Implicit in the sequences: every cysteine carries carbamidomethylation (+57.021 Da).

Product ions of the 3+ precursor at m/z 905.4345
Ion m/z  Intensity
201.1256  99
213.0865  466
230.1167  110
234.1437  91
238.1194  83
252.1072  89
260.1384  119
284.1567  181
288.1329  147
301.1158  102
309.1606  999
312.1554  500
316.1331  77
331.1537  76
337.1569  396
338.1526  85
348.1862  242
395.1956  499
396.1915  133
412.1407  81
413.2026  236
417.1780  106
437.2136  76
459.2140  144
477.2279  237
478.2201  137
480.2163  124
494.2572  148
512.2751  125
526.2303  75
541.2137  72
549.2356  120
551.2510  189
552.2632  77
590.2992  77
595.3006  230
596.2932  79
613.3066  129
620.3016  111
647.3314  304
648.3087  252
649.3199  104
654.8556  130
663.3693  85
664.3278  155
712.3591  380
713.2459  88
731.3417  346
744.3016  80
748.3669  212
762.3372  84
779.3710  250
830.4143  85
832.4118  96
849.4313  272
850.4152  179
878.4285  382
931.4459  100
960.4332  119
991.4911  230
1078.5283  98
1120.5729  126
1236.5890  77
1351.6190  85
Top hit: (+26.02)-YFPDVTVTWEVDGTTQTTGIENSK
Assignment confidence: 0.85
Monoisotopic mass: 2713.2759 Da; Mass error: +2.1 ppm; Matched intensity: 45%; Residues whose order the peaks leave open: Y1-F2, P3-D4, T6-V11, T15-Q16, G19-I20, S23-K24
Peak labels: 230.12 is y4-H2O++, 234.14 is y2, 309.16 is a2, 312.16 is int. PDV, 337.16 is b2, 348.19 is y3, 413.20 is int. PDVT, 417.18 is int. TWE, 459.21 is y4-H2O, 477.23 is y4, 549.24 is b4, 590.30 is y11++, 620.30 is a5, 647.33 is y6, 648.31 is b5, 731.34 is b6-H2O, 830.41 is b7-H2O, 832.41 is y8-NH3, 849.43 is y8, 931.45 is b8-H2O, 1078.53 is y10, 1236.59 is y12, 1351.62 is y13

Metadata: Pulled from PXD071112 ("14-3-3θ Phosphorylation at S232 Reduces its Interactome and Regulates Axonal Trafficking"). The sample was sourced from Mus musculus. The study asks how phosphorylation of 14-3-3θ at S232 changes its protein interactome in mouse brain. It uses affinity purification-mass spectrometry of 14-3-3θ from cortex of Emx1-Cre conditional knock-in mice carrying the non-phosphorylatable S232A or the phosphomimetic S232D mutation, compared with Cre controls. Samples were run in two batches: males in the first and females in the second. Sample details: material: cerebral cortex; genotype: 14-3-3θ S232A knock-in; sex: male; time: 3 months of age; extract: anti-14-3-3θ immunoprecipitation. The digesting enzyme was trypsin. Instrument and fragmentation method: LTQ Orbitrap Velos, HCD.